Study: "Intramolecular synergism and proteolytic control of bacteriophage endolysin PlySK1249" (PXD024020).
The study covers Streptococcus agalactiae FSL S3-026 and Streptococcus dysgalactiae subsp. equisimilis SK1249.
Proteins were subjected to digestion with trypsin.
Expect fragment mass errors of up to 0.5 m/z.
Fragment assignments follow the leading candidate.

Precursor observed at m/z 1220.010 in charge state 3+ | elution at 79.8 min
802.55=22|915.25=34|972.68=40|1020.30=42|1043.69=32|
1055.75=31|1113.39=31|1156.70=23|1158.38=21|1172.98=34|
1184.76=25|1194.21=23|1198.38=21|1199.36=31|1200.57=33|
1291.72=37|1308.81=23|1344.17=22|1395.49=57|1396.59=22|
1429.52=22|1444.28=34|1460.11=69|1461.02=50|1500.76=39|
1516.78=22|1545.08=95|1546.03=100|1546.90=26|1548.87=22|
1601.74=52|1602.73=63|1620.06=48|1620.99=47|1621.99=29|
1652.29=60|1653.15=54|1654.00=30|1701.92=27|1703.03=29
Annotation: 802.55 is y6+; 972.68 is y8+; 1043.69 is y9+; 1156.70 is y10+; 1500.76 is y14+; 1601.74 is y15+; 1020.30 is y19++; 1055.75 is y20++; 1395.49 is y27++; 1460.11 is y28++; 1516.78 is y29++; 1545.08 is y30++; 1652.29 is y32++; 1701.92 is y33++; 1158.38 is y34+++; 1548.87 is b16+; 1620.06 is b17+; 1172.98 is b24++; 1344.17 is b28++; 1620.99 is b17+ iso1
Assignment: NAAVTLGIEHATISVAAPIKVTGESALAGIYYSLEK
Confidence: 0.90
Monoisotopic mass: 3656.9665 Da
Matched intensity: 53%
Observed mass: 3657.008 Da
Order taken from the database: N1-A2, T5-L6, H10-A16, P18-V21, G23-E24, S25-A26, G29-I30, Y31-K36